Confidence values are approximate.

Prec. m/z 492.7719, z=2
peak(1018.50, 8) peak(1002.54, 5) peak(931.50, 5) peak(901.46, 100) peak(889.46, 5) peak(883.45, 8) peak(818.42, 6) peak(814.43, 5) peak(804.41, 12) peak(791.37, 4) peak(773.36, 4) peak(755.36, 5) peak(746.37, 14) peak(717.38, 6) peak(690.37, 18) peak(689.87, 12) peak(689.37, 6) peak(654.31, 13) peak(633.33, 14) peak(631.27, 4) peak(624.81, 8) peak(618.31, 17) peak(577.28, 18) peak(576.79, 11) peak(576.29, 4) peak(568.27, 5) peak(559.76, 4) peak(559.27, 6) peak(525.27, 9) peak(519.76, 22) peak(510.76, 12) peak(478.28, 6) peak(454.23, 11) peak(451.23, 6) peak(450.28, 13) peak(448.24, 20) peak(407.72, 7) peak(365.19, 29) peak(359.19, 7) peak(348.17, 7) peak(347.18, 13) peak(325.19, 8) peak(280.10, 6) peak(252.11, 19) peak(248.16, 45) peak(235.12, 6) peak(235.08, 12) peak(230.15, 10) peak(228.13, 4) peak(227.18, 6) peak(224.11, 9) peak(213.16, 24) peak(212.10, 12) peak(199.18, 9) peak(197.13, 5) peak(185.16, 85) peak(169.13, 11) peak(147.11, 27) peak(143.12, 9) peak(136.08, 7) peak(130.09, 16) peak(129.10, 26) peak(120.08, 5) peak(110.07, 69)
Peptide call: GIPVAVDGEK, probability 0.90
Chemical formula: C43H73N11O15
Monoisotopic mass: 983.5288 Da
Explained intensity: 13%
Cleavages seen: 4 of 9
Species: Dehalobacter restrictus
Measured neutral mass: 983.529 Da
Order taken from the database: G1-I2, A5-E9
Ion assignments:
* 129.10 = y1-H2O
* 130.09 = y1-NH3
* 143.12 = a2
* 147.11 = y1
* 359.19 = y7^2
* 407.72 = y8^2
* 618.31 = y6
* 717.38 = y7
* 814.43 = y8

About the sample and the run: Biological source: Dehalobacter restrictus. The protease used was trypsin. For these measurements the instrument was Orbitrap Exploris 480 and fragmentation was done by HCD.